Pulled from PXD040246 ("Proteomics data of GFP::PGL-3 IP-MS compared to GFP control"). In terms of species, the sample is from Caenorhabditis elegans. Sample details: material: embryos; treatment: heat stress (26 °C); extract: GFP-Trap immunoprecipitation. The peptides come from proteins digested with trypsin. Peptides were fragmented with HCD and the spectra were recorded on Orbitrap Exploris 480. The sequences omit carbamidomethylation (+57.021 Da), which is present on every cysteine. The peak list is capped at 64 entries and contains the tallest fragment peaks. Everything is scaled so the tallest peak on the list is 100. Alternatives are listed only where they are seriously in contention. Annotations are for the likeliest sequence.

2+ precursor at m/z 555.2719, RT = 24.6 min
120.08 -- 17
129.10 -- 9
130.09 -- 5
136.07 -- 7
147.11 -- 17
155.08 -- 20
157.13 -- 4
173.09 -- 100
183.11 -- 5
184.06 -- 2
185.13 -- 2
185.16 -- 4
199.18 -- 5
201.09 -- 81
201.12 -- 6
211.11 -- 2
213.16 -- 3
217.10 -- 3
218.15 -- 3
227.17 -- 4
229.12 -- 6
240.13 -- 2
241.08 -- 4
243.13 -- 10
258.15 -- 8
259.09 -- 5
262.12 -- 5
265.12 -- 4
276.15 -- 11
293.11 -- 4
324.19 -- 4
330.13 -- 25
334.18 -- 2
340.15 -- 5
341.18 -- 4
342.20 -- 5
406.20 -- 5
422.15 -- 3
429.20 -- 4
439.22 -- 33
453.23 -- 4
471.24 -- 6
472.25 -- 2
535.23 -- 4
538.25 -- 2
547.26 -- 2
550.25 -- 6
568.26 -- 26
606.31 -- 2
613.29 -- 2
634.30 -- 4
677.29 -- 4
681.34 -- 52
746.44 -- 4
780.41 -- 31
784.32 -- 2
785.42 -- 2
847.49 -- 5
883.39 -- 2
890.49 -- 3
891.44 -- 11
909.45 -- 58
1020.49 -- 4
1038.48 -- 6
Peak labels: y1 +K (147.11) | y2 +E (276.15) | y3 +Y (439.22) | y4 +E (568.26) | y5 +L (681.34) | y5^2 (341.18) | y6 +V (780.41) | y7 +E (909.45) | b2 +AE (201.09) | b3 +E (330.13) | b4 +V (429.20) | y1-H2O (129.10) | y1-NH3 (130.09) | y2-H2O (258.15) | y4-H2O (550.25) | y7-H2O (891.44) | y8-H2O (1020.49) | a2 (173.09) | int VL-CO (185.16) | int EV-H2O (211.11) | int VL (213.16) | int EV (229.12) | int EE-H2O (241.08) | int LE (243.13) | int EE (259.09) | int EY-CO (265.12) | int EY (293.11) | int EVL-H2O (324.19) | int EVL (342.20) | int LEY (406.20) | int EYE (422.15) | int EEVL (471.24) | int LEYE (535.23) | Y immonium (136.07)
Potential peptides:
1) AEEVLEYEK	0.99
Chemical formula: C49H76N10O19
Calculated monoisotopic mass: 1108.5288 Da
Precursor error: +0.4 ppm
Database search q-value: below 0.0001
Measured neutral mass: 1108.529 Da
Order taken from the database: A1-E2